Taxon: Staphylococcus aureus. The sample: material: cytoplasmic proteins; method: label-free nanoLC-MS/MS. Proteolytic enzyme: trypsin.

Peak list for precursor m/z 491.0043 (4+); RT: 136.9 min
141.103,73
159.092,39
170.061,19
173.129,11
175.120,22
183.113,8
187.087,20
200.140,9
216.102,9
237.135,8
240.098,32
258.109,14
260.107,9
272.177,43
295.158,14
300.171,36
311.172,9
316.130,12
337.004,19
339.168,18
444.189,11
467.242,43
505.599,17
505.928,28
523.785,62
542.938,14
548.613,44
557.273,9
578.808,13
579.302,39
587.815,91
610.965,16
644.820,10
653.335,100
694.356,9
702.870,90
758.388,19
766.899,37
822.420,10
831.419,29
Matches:
1) LWEQVMQLSKEERER [99%]
Elemental formula: C84H137N25O27S | Calculated mass: 1959.9836 Da | Error: +2.3 ppm | Explained intensity: 71% | Backbone bonds with an ion: 9 of 14 | Protein: Formate acetyltransferase (pflB, Q99WZ7) | Position in protein: 54-68 | Taxon: Staphylococcus aureus | Measured neutral mass: 1959.988 Da | Order not shown by the fragments: L1-W2, S9-E11, E12-E14
Fragment annotation:
175.120: y1
295.158: y4(2+)
467.242: y7(2+)
523.785: y8(2+)
587.815: y9(2+)
653.335: y10(2+)
702.870: y11(2+)
766.899: y12(2+)
831.419: y13(2+)
300.171: b2
557.273: b4
578.808: y9-H2O(2+)
579.302: y9-NH3(2+)
644.820: y10-NH3(2+)
694.356: y11-NH3(2+)
758.388: y12-NH3(2+)
822.420: y13-H2O(2+)
272.177: a2
240.098: internal EQ-H2O
258.109: internal EQ
260.107: internal MQ
316.130: internal WE
444.189: internal WEQ
159.092: imm. W